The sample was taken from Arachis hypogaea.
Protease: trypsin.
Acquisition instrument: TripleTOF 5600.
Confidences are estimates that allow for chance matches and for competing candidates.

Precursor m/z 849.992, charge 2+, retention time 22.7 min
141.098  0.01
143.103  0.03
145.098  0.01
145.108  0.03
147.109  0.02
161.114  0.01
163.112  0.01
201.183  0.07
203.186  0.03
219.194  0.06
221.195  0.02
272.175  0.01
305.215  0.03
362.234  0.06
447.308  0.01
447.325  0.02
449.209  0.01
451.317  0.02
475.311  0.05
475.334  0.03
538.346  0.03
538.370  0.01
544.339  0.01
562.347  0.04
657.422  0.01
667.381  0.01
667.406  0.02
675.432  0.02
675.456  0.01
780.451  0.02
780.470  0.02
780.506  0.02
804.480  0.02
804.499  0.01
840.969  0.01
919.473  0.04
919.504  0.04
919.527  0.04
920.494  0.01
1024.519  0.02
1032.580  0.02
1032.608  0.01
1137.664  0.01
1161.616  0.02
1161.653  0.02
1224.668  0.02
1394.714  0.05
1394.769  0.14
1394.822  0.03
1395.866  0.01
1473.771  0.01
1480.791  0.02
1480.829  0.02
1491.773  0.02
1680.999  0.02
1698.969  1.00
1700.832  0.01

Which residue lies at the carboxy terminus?
Lysine, i.e. K.

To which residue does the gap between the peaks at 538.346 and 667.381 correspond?
With a residue mass of 129.043, glutamate (E) matches the gap of 129.035.

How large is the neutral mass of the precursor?
1697.969 Da, the result of (m/z minus 1.00728) times 2.

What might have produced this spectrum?
[+304.2054]-GLSLEDIESK[+304.2054] - very high

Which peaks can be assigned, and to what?
362.234 is b1; 447.325 is a2; 451.317 is y1; 475.311 is b2; 538.346 is y2; 544.339 is b3-18; 562.347 is b3; 657.422 is b4-18; 667.381 is y3; 675.432 is b4; 780.470 is y4; 804.480 is b5; 840.969 is p-18(2+); 919.504 is b6; 1032.580 is b7; 1161.616 is b8; 1224.668 is y8; 1698.969 is p

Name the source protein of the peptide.
Major facilitator superfamily (MFS) profile domain-containing protein (Ahy_B03g068351, A0A445A9K9), residues 566 to 575; it is shared, with other genes numbering 1.

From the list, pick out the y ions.
y1, y2, y3, y4 and y8.

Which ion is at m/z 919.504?
Peak m/z 919.504 -> b6: the first 6 residues (GLSLED), charge 1+.